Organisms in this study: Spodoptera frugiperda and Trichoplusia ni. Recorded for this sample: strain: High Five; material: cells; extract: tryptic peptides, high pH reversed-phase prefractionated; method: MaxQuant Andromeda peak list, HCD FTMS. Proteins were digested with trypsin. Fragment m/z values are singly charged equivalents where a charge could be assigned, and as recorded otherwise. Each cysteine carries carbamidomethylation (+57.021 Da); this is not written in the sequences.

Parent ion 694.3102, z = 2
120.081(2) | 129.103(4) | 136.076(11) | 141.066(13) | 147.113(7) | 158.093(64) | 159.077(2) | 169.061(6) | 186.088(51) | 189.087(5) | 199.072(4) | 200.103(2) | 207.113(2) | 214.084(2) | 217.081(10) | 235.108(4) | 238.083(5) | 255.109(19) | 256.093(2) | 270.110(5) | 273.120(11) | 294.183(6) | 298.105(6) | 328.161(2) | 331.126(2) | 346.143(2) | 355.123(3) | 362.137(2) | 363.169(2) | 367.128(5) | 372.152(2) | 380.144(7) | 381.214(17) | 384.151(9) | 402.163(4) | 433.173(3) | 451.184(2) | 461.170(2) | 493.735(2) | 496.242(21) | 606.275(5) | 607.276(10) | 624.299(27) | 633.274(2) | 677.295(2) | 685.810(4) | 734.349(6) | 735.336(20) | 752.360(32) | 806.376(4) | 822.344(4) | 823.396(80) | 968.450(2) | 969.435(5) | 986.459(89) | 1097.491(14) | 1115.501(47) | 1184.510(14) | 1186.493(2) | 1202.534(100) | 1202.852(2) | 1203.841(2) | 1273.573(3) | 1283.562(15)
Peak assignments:
120.08  imm. F
129.10  y1-H2O
136.08  imm. Y
141.07  AS-H2O internal
147.11  y1
158.09  a2
159.08  AS internal
169.06  b2-NH3
186.09  b2
189.09  SE-CO internal
199.07  SE-H2O internal
200.10  AQ internal
207.11  YA-CO internal
217.08  SE internal
235.11  YA internal
255.11  b3-H2O
256.09  b3-NH3
273.12  b3
294.18  y2
328.16  AQQ internal
331.13  QDS internal
362.14  SEY-H2O internal
363.17  YAQ internal
372.15  QQD internal
380.14  SEY internal
381.21  y3
384.15  b4-H2O
402.16  b4
451.18  ASEY internal
493.74  y8^2
496.24  y4
607.28  y5-NH3
624.30  y5
734.35  y6-H2O
735.34  y6-NH3
752.36  y6
806.38  y7-NH3
823.40  y7
968.45  y8-H2O
969.44  y8-NH3
986.46  y8
1097.49  y9-H2O
1115.50  y9
1202.53  y10
1273.57  y11
First choice: NASEYAQQDSFK (0.99)
Modified residues: none
Formula: C59H86N16O23
Monoisotopic mass: 1386.6052 Da
Cleavages seen: 11 of 11
Neutral mass: 1386.606 Da
Specificity: one end was not made by the enzyme
Order not fixed by the main ion series: none